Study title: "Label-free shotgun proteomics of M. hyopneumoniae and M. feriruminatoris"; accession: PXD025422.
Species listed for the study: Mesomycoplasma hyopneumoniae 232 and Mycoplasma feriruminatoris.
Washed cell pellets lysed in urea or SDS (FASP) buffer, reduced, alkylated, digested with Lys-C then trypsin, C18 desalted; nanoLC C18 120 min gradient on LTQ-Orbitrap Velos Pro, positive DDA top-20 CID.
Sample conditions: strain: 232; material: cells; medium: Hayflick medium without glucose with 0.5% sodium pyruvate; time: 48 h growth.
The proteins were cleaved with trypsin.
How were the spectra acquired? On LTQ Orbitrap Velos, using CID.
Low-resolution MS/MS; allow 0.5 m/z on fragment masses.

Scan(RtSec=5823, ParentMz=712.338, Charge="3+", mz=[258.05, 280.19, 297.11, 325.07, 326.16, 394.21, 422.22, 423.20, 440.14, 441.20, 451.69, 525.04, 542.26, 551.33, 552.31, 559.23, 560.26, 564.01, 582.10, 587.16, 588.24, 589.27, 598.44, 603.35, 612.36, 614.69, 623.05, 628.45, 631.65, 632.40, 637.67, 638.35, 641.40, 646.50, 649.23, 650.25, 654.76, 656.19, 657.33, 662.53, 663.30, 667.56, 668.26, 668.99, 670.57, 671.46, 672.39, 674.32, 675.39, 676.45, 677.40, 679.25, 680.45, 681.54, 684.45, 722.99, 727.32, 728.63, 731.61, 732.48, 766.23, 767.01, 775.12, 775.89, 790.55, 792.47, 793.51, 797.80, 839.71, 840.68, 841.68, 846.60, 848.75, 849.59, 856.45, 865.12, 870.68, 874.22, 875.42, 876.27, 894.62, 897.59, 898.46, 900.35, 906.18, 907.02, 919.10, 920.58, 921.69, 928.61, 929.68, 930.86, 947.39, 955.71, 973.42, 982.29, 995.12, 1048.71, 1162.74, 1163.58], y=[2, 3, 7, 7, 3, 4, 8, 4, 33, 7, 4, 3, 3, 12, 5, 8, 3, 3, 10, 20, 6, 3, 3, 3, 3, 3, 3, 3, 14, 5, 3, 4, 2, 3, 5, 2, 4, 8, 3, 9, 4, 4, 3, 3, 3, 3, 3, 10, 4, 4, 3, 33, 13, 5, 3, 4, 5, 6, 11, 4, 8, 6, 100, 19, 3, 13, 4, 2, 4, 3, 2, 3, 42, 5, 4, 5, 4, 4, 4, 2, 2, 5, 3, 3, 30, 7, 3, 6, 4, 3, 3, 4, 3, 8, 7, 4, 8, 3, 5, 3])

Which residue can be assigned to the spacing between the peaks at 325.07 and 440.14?
Subtraction gives 115.07, which matches the residue mass of aspartate (D) (115.03).

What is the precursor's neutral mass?
2133.992 Da = 3 × (m/z − 1.00728).

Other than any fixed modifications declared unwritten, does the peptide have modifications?
Yes, as follows: cyclisation to pyroglutamate on the N-terminus.

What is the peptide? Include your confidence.
(pyro)-QNVDFSAEVNQQIQEFQK (0.99)

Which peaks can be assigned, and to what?
325.07 -> b3, 440.14 -> b4, 441.20 -> b4 M+1, 551.33 -> y4, 552.31 -> y4 M+1, 559.23 -> a5, 582.10 -> y9++, 587.16 -> b5, 588.24 -> b5 M+1, 631.65 -> y10++, 656.19 -> b6-H2O, 674.32 -> b6, 675.39 -> b6 M+1, 679.25 -> y5, 680.45 -> y5 M+1, 731.61 -> y12++, 766.23 -> y13-H2O++ or y13-NH3++, 775.12 -> y13++, 792.47 -> y6, 793.51 -> y6 M+1, 848.75 -> y14++, 906.18 -> y15++, 920.58 -> y7, 921.69 -> y7 M+1, 973.42 -> b9, 995.12 -> b17++